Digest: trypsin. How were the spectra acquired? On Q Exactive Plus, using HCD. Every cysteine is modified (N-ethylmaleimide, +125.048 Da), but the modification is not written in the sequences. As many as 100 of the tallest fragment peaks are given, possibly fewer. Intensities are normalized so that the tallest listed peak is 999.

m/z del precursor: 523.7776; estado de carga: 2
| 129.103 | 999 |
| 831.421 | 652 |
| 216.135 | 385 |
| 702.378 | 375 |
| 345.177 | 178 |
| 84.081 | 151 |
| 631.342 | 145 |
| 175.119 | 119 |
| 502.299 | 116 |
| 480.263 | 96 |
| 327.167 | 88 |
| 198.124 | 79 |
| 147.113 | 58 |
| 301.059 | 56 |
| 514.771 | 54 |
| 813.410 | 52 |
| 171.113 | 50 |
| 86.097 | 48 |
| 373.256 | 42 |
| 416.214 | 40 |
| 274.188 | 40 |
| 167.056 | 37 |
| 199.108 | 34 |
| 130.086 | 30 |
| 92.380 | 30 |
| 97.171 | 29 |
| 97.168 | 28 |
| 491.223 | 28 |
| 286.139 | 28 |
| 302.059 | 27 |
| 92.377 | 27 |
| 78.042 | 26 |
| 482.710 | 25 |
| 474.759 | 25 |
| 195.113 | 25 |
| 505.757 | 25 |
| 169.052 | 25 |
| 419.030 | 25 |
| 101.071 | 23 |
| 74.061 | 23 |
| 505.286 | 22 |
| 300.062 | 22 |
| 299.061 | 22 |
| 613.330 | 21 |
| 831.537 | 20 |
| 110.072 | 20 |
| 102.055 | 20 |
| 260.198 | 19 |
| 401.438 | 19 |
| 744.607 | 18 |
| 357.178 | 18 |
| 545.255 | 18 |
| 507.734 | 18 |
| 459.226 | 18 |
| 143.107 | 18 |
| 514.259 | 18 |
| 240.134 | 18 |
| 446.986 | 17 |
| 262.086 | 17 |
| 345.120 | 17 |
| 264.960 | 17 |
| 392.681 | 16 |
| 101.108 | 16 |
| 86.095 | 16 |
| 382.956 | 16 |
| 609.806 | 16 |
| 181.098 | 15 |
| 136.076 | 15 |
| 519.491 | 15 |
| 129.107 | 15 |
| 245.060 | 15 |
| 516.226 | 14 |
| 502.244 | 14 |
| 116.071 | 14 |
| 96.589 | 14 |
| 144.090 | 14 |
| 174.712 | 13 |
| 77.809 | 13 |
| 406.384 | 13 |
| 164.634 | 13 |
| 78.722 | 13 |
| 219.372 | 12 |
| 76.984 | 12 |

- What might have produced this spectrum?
  1) SKEAEEVVR: confident, 99%

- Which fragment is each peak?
  831.421: y7+
216.135: b2+
702.378: y6+
345.177: b3+
84.081: Imm-K-NH3
631.342: y5+
175.119: y1+
502.299: y4+
480.263: y8++
327.167: b3-H2O+
198.124: b2-H2O+
514.771: parent-H2O++
813.410: y7-H2O+
373.256: y3+
416.214: b4+
274.188: y2+
199.108: b2-NH3+
613.330: y5-H2O+
102.055: Imm-E
545.255: b5+
101.108: Imm-K

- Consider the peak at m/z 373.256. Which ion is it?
  The peak at m/z 373.256 belongs to y3+, i.e. the last 3 residues (VVR), charge 1+.

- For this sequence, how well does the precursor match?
  Calculation gives m/z 523.7775, hence an error of +0.2 ppm.